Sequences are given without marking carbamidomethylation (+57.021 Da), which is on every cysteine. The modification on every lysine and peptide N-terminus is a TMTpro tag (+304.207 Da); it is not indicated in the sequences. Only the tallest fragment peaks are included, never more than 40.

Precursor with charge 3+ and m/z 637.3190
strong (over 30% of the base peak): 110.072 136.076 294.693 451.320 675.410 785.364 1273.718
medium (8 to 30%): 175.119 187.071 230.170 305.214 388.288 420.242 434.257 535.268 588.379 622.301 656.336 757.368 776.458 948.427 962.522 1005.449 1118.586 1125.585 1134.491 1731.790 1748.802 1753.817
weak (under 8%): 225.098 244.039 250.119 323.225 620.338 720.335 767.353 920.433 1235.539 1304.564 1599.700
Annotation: y1 = 451.320, y2 = 588.379, y2^2+ = 294.693, y3 = 675.410, y4 = 776.458, y6 = 962.522, y7 = 1125.585, b1 = 420.242, b2 = 535.268, b3 = 622.301, b4 = 785.364, b5 = 948.427, b6 = 1005.449, b7 = 1134.491, b8 = 1235.539, b4-H2O = 767.353, b9-H2O = 1304.564, a4 = 757.368, a5 = 920.433, int(GE) = 187.071, int(SH) = 225.098, immonium H = 110.072, immonium Y = 136.076, tag ion = 305.214
Shortlist:
1. DDSYYGETSHK, firm
Calculated monoisotopic mass: 1908.9351 Da; Precursor mass error: +0.1 ppm; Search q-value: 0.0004; From protein: Matrin-3 (MATR3, A0A9F2QXG2); Measured neutral mass: 1908.935 Da

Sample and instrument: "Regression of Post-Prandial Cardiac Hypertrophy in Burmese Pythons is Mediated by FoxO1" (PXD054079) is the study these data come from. In terms of species, the sample is from Python bivittatus. Experimental condition: material: heart ventricle tissue; mixed: pooled feeding timepoints (TMT multiplex). Proteolytic enzyme: trypsin. Acquisition instrument: Q Exactive HF-X. Where isotope peaks gave a fragment's charge, it was converted to its singly charged m/z.